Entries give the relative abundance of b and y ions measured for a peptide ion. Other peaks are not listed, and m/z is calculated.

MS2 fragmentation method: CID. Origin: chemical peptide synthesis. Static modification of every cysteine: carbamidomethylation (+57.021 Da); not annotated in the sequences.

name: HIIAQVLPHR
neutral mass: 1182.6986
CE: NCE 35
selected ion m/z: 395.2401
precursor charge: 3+
  175.119   50 "y1+"
  205.119   100 "y3++"
  251.150   30 "b2+"
  261.661   70 "y4++"
  282.169   80 "b5++"
  311.195   20 "y5++"
  312.178   30 "y2+"
  331.703   240 "b6++"
  364.234   20 "b3+"
  375.224   10 "y6++"
  388.245   40 "b7++"
  409.231   999 "y3+"
  435.271   40 "b4+"
  467.285   50 "y8++"
  505.301   20 "b9++"
  522.315   120 "y4+"
  523.827   50 "y9++"
  563.330   240 "b5+"
  621.383   50 "y5+"
  662.398   509 "b6+"
  775.482   30 "b7+"
$$$$

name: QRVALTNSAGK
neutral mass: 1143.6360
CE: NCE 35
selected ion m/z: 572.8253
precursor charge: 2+
  204.134   307 "y2+"
  275.171   230 "y3+"
  285.167   230 "b2+"
  362.203   230 "y4+"
  384.235   230 "b3+"
  392.227   77 "b7++"
  430.745   538 "y9++"
  435.743   384 "b8++"
  455.272   230 "b4+"
  471.262   154 "b9++"
  476.246   307 "y5+"
  499.773   538 "b10++"
  508.796   768 "y10++"
  669.404   307 "b6+"
  690.378   230 "y7+"
  761.415   230 "y8+"
  783.447   307 "b7+"
  860.484   307 "y9+"
  870.479   307 "b8+"
  941.516   999 "b9+"
  998.538   845 "b10+"
  1016.585   384 "y10+"
$$$$

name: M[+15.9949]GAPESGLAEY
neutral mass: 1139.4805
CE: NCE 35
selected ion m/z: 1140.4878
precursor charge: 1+
  502.197   40 "b5+"
  589.229   30 "b6+"
  639.298   70 "y6+"
  646.250   20 "b7+"
  759.334   120 "b8+"
  830.371   190 "b9+"
  865.394   999 "y8+"
  936.431   90 "y9+"
  959.414   639 "b10+"
$$$$

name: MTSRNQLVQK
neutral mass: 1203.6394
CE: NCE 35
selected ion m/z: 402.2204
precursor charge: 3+
  147.113   20 "y1+"
  233.095   90 "b2+"
  275.171   10 "y2+"
  359.669   40 "b6++"
  365.216   10 "y6++"
  374.240   130 "y3+"
  416.211   30 "b7++"
  465.745   10 "b8++"
  486.783   759 "y8++"
  487.324   480 "y4+"
  529.774   60 "b9++"
  537.307   999 "y9++"
$$$$